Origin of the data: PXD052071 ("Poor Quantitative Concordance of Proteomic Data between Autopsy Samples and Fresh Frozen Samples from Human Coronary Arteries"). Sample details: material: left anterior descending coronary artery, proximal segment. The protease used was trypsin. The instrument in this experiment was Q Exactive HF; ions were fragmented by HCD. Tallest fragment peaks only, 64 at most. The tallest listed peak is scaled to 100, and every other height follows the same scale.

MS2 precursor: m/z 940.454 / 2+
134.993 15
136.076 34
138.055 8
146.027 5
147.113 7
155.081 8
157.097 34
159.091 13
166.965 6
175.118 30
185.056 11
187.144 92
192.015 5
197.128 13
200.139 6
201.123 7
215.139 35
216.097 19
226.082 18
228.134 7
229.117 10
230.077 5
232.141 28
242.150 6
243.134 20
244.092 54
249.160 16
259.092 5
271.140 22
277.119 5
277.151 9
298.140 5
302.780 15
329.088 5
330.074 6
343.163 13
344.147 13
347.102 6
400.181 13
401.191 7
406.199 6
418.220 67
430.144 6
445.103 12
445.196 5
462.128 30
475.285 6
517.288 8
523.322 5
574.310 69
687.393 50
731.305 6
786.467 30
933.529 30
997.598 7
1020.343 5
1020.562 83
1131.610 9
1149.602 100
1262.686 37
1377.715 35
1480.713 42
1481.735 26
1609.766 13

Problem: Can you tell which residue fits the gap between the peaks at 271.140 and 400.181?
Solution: The distance between the peaks is 129.041, which fits the residue mass of glutamate (E), 129.043.

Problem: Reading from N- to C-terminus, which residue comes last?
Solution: Arginine (R)

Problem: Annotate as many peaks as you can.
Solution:
ion	m/z
y1	175.118
y2	232.141
y3	418.220
y4	517.288
y5	574.310
y6	687.393
y7	786.467
y8	933.529
y9	1020.562
y10	1149.602
y11	1262.686
y12	1377.715
y13	1480.713
y14	1609.766
b2	157.097
b3	271.140
b4	400.181
b7	731.305
y3-17	401.191
internal DI-28	201.123
internal IE-28	215.139
internal NE-28	216.097
internal NE-18	226.082
internal DI	229.117
internal IE	243.134
internal NE	244.092
internal NEC-18	329.088
internal VNE	343.163
internal NEC	347.102
internal DIES	445.196
internal NECD	462.128
imm W	159.091

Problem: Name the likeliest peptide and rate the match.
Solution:
1. GVNECDIESFVLGVWGR (confident, 99%)

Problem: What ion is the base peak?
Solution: The ion y10 accounts for m/z 1149.602: the last 10 residues (ESFVLGVWGR), charge 1+.